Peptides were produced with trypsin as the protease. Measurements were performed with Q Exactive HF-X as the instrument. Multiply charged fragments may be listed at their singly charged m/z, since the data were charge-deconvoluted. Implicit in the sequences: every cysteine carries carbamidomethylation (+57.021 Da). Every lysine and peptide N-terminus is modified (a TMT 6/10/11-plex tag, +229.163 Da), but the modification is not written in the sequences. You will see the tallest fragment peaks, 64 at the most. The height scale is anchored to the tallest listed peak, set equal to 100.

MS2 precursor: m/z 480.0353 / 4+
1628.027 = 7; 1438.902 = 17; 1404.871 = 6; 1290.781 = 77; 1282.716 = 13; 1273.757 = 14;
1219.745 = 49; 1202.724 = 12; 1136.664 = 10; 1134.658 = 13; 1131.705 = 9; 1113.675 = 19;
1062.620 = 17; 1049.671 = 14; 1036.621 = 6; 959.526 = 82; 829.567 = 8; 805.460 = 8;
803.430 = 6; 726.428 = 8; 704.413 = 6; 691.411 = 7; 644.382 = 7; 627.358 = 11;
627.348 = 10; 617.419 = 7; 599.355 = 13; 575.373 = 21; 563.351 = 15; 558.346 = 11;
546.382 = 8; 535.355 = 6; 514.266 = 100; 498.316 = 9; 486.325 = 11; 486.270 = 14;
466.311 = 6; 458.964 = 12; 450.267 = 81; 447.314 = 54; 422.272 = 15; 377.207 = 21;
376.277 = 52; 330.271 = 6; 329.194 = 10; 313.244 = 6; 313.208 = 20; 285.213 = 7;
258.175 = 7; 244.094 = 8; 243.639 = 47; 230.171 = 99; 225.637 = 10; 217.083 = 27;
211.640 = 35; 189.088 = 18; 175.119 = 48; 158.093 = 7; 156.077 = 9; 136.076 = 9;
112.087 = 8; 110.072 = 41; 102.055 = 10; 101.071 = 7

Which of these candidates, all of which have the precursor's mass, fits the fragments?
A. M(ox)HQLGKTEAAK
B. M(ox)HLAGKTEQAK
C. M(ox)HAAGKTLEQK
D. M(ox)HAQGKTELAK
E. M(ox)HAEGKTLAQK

B
Matched ions (b and y): 4 for A, 10 for B, 3 for C, 4 for D and 4 for E.

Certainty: very high
Ion assignments:
- 101.071: imm. Q
- 102.055: imm. E
- 110.072: imm. H
- 230.171: intact tag
- 376.277: y1
- 377.207: b1
- 447.314: y2
- 450.267: b2-CH4SO
- 486.270: a2
- 486.325: int. AGK
- 514.266: b2
- 558.346: y3-NH3
- 563.351: b3-CH4SO
- 575.373: y3
- 599.355: a3
- 627.348: b3
- 691.411: b5-CH4SO
- 704.413: y4
- 805.460: y5
- 1202.724: y7-NH3
- 1219.745: y7
- 1273.757: y8-NH3
- 1290.781: y8